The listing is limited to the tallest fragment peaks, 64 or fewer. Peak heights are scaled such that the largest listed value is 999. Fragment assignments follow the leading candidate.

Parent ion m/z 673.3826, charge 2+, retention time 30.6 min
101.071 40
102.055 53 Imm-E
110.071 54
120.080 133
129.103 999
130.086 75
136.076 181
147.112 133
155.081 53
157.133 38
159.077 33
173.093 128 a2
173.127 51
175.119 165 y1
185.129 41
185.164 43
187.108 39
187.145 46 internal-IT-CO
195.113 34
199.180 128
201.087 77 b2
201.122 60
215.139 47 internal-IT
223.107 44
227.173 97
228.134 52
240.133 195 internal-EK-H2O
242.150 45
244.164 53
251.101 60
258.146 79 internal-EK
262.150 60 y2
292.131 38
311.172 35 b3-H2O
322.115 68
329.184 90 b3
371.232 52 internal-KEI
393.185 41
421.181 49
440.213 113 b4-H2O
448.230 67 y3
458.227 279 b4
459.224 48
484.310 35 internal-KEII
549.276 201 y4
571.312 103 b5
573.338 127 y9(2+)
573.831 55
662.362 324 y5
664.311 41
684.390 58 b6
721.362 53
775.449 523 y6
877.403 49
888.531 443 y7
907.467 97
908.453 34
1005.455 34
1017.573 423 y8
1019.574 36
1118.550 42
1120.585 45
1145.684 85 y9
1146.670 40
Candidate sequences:
#1 AEKEIIITWSR - 0.99
PTMs: none; Chemical formula: C61H100N16O18; Calculated monoisotopic mass: 1344.7402 Da; Share of listed intensity explained: 54%; Bond coverage: 9 of 10; Protein: Small ribosomal subunit protein uS19c (rps19, P56808); Residues: 26-36; Organism: Arabidopsis thaliana; Neutral mass: 1344.751 Da

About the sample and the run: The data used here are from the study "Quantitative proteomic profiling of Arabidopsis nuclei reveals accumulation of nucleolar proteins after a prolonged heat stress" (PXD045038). Source species: Arabidopsis thaliana. Sample conditions: strain: Col-0; material: seedling nuclei; time: 15-day-old seedlings; medium: MS medium with 1% sucrose; extract: nuclear protein extract. The protein sample was treated with trypsin for digestion. The mass spectrometer was Q Exactive Plus.